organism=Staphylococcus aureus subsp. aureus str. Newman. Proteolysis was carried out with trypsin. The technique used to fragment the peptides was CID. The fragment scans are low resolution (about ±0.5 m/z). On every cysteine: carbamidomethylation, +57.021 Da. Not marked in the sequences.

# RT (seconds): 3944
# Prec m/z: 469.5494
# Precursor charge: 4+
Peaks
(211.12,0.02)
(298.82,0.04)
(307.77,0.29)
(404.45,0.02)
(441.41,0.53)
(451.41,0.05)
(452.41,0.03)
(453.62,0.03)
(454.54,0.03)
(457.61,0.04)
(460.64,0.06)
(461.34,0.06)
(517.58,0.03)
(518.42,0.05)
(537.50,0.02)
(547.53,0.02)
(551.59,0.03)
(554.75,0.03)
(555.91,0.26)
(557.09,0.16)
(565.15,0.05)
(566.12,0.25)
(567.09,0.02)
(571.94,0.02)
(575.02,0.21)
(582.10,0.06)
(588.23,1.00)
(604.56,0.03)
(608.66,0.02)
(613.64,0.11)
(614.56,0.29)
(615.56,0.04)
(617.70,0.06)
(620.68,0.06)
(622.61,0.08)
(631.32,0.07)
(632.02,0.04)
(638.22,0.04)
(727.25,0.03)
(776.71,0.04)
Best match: IPIVNTK(+8)GESTIPLIK(+8)K(+8) (99%)
PTMs: a heavy SILAC label on K7, a heavy SILAC label on K16 and a heavy SILAC label on K17; Chemical formula: C67[13C]18H151N15[15N]6O24; Calculated monoisotopic mass: 1874.1667 Da; Mass error: +1.0 ppm; Matched intensity: 55%; Bonds covered: 8 of 16; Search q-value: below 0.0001; Source protein: Transaldolase (NWMN_1672, A0A0H3K955); Protein positions: 91-107; Taxon: Staphylococcus aureus; Measured neutral mass: 1874.168 Da; Residues whose order the peaks leave open: V4-N5, T6-K7, G8-T11, P13-L14, I15-K17
Fragment assignments: {"404.45": "y3+", "614.56": "y5+", "307.77": "y5++", "551.59": "y10++", "776.71": "y14++", "555.91": "y15+++", "588.23": "y16+++", "211.12": "b2+", "537.50": "b5+", "575.02": "b11++", "631.32": "b12++", "622.61": "b12-H2O++", "615.56": "y5+ M+1"}